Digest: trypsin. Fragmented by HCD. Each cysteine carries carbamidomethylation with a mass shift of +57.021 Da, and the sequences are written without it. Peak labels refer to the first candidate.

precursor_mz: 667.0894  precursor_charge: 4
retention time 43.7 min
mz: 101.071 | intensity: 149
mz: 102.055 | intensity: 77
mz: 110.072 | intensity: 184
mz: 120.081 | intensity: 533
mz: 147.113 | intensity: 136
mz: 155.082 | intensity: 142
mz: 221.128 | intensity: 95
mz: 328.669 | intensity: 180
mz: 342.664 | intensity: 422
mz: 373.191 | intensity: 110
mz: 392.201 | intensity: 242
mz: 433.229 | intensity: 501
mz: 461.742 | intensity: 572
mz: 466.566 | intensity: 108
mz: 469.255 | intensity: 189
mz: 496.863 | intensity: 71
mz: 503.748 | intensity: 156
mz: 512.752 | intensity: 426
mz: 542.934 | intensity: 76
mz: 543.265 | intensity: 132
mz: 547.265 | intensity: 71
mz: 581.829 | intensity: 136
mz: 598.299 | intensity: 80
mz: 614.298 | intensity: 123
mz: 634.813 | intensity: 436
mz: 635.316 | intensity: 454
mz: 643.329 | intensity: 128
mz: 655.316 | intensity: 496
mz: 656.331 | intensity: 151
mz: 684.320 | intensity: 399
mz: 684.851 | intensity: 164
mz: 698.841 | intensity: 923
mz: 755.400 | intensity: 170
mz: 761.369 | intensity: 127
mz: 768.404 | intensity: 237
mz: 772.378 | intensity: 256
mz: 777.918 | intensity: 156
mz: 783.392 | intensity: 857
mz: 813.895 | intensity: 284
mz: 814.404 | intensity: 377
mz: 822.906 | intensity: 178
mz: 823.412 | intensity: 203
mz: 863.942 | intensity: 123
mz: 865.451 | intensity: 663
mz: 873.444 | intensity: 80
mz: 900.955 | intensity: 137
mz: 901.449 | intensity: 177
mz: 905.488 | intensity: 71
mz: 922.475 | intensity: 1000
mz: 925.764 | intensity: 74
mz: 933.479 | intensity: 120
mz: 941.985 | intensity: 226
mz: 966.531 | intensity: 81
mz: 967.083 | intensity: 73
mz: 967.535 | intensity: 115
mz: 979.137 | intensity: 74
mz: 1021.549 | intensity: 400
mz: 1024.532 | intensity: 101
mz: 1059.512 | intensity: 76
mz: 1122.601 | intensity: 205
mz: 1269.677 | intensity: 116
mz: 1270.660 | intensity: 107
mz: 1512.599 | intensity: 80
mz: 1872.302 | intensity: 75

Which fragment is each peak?
* 147.113 = y1
* 469.255 = y5
* 598.299 = y6
* 655.316 = y7
* 768.404 = y8
* 865.451 = y9
* 433.229 = y9^2+
* 922.475 = y10
* 461.742 = y10^2+
* 1021.549 = y11
* 1122.601 = y12
* 1269.677 = y13
* 941.985 = y19^2+
* 547.265 = b4
* 684.320 = b5
* 342.664 = b5^2+
* 783.392 = b6
* 392.201 = b6^2+
* 512.752 = b9^2+
* 634.813 = b11^2+
* 698.841 = b12^2+
* 772.378 = b13^2+
* 822.906 = b14^2+
* 900.955 = b16^2+
* 933.479 = y19-NH3^2+
* 503.748 = b9-H2O^2+
* 813.895 = b14-H2O^2+
* 656.331 = a5
* 755.400 = a6
* 155.082 = int PG
* 373.191 = int PFQ
* 614.298 = int PGSPFQ
* 101.071 = imm Q
* 102.055 = imm E
* 110.072 = imm H
* 120.081 = imm F
* 635.316 = b11^2+ isotope
* 814.404 = b14-H2O^2+ isotope
* 823.412 = b14^2+ isotope
* 901.449 = b16^2+ isotope

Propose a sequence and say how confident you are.
[+42.0106]-YRGQHVPGSPFQFTVGPLGEGGAHK
Confidence: confident
Also possible: none close

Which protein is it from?
Filamin-C (FLNC, Q14315), residues 2292 to 2316.

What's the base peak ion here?
The peak at m/z 922.475 belongs to y10, i.e. the last 10 residues (GPLGEGGAHK), charge 1+.